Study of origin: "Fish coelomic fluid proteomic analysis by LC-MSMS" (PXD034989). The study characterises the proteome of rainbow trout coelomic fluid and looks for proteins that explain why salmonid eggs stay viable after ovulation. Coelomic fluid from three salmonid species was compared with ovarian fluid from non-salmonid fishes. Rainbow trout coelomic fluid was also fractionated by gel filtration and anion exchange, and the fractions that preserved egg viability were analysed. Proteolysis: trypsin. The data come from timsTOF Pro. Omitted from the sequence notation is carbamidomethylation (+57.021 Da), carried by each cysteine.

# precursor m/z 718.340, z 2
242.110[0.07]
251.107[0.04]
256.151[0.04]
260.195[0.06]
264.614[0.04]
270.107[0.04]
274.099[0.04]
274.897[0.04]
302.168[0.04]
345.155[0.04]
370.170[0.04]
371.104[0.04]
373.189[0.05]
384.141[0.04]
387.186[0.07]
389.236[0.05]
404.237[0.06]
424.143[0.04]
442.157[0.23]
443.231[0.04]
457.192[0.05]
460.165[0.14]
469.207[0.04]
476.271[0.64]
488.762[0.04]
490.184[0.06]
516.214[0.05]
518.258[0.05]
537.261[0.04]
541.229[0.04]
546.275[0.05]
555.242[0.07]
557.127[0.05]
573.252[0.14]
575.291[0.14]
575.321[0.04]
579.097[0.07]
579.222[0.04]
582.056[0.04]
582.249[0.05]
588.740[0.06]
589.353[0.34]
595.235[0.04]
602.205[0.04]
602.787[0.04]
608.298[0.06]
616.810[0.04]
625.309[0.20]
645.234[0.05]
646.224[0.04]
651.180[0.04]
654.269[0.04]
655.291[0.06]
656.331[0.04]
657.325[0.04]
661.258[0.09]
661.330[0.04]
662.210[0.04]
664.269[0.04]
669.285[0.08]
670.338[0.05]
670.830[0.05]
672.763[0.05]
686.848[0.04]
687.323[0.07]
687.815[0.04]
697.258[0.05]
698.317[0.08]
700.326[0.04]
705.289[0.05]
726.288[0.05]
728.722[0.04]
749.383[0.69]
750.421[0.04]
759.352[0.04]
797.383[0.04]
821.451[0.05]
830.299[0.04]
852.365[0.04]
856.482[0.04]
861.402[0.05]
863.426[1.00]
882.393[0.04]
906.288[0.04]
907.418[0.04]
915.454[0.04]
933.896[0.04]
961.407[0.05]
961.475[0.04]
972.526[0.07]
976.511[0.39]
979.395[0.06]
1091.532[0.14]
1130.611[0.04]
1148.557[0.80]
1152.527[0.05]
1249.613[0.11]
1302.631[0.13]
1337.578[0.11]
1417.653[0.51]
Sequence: DATGDLNCLSEIK (99%)
Modified residues: only the fixed ones; Chemical formula: C58H98N16O24S; Share of listed intensity explained: 56%; Precursor neutral mass: 1434.665 Da; Order not fixed by the main ion series: D1-A2, I12-K13
Identified fragments: y2 (260.195), y3 (389.236), y4 (476.271), y5 (589.353), y6 (749.383), y7 (863.426), y8 (976.511), y8++ (488.762), y9 (1091.532), y9++ (546.275), y10 (1148.557), y11 (1249.613), y11++ (625.309), b5 (460.165), b6 (573.252), y9-H2O++ (537.261), y12-H2O (1302.631), b3-H2O (270.107), b5-H2O (442.157), b6-H2O (555.242), b7-H2O (669.285), b8-NH3 (830.299), internal-TGDL (387.186)